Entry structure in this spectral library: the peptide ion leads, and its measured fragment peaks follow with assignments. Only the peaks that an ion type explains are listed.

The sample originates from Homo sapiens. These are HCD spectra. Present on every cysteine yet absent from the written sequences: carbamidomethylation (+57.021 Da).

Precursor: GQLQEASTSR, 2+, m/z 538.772
158.093 4 a2
169.062 28 b2-NH3
175.119 7 y1
186.088 100 b2
214.155 2 int QL-CO
242.150 14 int QL
258.109 4 int QE
262.152 6 y2
282.146 2 b3-NH3
299.172 21 b3
353.183 2 int LQE-H2O
363.200 8 y3
371.194 2 int LQE
380.684 11 y7-H2O++
389.688 3 y7++
410.205 3 b4-NH3
427.231 2 b4
437.719 3 y8-NH3++
442.233 2 int LQEA
446.233 6 y8++
450.233 30 y4
501.256 6 y9-H2O++
521.269 58 y5
530.263 7 precursor-NH3++
650.313 94 y6
760.364 3 y7-H2O
761.347 19 y7-NH3
778.370 92 y7
891.457 77 y8
Confidence in the match: 0.99

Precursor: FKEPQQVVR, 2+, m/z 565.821
120.082 5 F immonium
175.120 7 y1
226.119 3 int PQ
259.145 2 b2-NH3
274.188 1 y2
276.172 17 b2
354.179 5 int PQQ
363.716 3 y6++
373.256 3 y3
387.201 6 b3-H2O
405.214 22 b3
453.247 1 int PQQV
492.285 4 y8++
501.315 4 y4
629.382 2 y5
726.428 100 y6
837.460 8 y7-H2O
855.472 38 y7
Confidence in the match: 0.99

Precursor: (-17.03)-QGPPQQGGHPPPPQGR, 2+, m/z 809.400
110.072 3 H immonium
175.119 5 y1
232.140 2 y2
266.113 6 b3
323.171 3 int PPQ
335.171 3 a4
363.167 2 b4
380.193 6 int GPPQ
451.230 2 int PPQQ
457.252 5 y4
491.225 9 b5
508.250 2 int PPQQG
554.305 11 y5
619.286 5 b6
651.358 21 y6
676.305 5 b7
725.371 8 y14++
731.387 3 y7-NH3
733.326 4 b8
748.411 100 y7
800.391 2 precursor-H2O++
800.886 7 precursor-NH3++
842.391 25 a9
852.375 2 b9-H2O
853.362 2 b9-NH3
870.386 51 b9
885.472 3 y8
942.488 4 y9
967.438 7 b10
999.513 9 y10
1064.496 3 b11
1127.575 3 y11
1161.540 2 b12
1352.683 1 y13
1386.656 2 b14
Confidence in the match: 0.99

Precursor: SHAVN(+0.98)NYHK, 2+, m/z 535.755
110.072 66 H immonium
129.103 7 y1-H2O
130.086 5 y1-NH3
147.113 12 y1
197.104 18 a2
207.088 5 b2-H2O
209.104 5 int HA
225.098 100 b2
266.161 8 y2-H2O
278.125 8 b3-H2O
284.172 18 y2
296.136 38 b3
395.205 7 b4
447.236 4 y3
492.240 13 y8++
561.279 12 y4
624.274 4 b6
676.305 23 y5
759.344 4 a7
775.375 18 y6
787.337 13 b7
846.411 49 y7
Confidence in the match: 0.90
Lower-ranked matches: SHAVNN(+0.98)YHK 0.05

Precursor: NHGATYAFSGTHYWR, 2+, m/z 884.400
110.072 13 H immonium
175.119 11 y1
195.088 3 int HG
224.114 11 a2
235.083 39 b2-NH3
252.109 100 b2
266.126 3 int HGA
291.121 4 b3-H2O
292.104 9 b3-NH3
309.131 26 b3
352.174 4 a4
361.199 9 y2
363.141 8 b4-NH3
380.168 25 b4
463.206 8 b5-H2O
464.186 3 b5-NH3
481.216 12 b5
524.263 7 y3
616.283 3 a6
626.268 7 b6-H2O
627.257 3 b6-NH3
644.280 8 b6
661.322 6 y4
698.290 5 b7-NH3
715.317 10 b7
758.852 8 y13++
762.367 3 y5
818.378 4 y14-H2O++
819.391 11 y6
827.383 24 y14++
862.386 5 b8
875.400 11 precursor-H2O++
875.894 41 precursor-NH3++
906.423 23 y7
949.419 2 b9
1053.492 28 y8
1124.529 35 y9
1244.548 2 b12
1287.592 30 y10
1388.641 36 y11
1459.680 20 y12
1498.690 3 y13-H2O
1499.680 4 y13-NH3
1516.699 71 y13
Confidence in the match: 0.90

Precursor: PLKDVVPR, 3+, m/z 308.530
136.589 4 y2++
158.092 2 y1-NH3
175.119 16 y1
183.149 6 a2
186.123 1 y3++
211.143 2 b2
218.631 1 b4-H2O++
227.636 5 b4++
242.185 1 int LK
254.161 3 y2-H2O
272.171 100 y2
277.170 10 b5++
326.703 3 b6++
339.239 2 b3
343.196 2 int KDV
357.217 5 y6++
371.239 11 y3
413.760 6 y7++
436.257 2 b4-H2O
454.266 8 b4
456.281 1 int LKDV
470.307 5 y4
525.340 5 a5
553.334 14 b5
585.335 11 y5
Confidence in the match: 0.90